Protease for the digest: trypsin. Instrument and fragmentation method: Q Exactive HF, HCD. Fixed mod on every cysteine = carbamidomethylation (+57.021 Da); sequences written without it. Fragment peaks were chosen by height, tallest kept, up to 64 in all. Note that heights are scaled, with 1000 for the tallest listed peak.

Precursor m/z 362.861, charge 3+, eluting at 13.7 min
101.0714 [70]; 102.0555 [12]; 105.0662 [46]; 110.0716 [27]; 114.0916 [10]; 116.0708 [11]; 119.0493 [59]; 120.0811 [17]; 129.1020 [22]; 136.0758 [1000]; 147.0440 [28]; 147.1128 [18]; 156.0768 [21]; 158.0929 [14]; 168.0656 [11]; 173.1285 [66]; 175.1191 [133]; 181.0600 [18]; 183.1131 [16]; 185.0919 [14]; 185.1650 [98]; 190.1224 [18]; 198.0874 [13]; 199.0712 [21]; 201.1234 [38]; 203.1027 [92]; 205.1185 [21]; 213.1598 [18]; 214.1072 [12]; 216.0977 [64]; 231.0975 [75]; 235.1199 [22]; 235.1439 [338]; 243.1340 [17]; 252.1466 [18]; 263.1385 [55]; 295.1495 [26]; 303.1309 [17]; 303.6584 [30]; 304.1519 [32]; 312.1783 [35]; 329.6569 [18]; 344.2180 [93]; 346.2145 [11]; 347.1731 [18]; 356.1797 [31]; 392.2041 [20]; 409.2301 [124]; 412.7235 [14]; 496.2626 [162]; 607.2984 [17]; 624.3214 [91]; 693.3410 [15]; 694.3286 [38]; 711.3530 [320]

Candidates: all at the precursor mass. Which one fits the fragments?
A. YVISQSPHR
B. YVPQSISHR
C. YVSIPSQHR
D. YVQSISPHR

A, i.e. YVISQSPHR. Tally of matched b and y ions: 10 for A, 4 for B, 5 for C and 7 for D.

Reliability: 99%
Matched peaks:
- Imm-Q, 101.07
- Imm-H, 110.07
- Imm-Y, 136.08
- y1-NH3, 158.09
- int(IS-CO), 173.13
- y1, 175.12
- int(IS-H2O), 183.11
- int(SP), 185.09
- int(VI-CO), 185.17
- int(SQ-H2O), 198.09
- int(IS), 201.12
- y3(2+), 205.12
- int(VI), 213.16
- int(SQ), 216.10
- int(PH), 235.12
- a2, 235.14
- b2, 263.14
- y2-NH3, 295.15
- int(SQS), 303.13
- y5-H2O(2+), 303.66
- y5-NH3(2+), 304.15
- y2, 312.18
- y6-H2O(2+), 347.17
- y6(2+), 356.18
- y3-NH3, 392.20
- y3, 409.23
- y7(2+), 412.72
- y4, 496.26
- y5-NH3, 607.30
- y5, 624.32
- y6-H2O, 693.34
- y6-NH3, 694.33
- y6, 711.35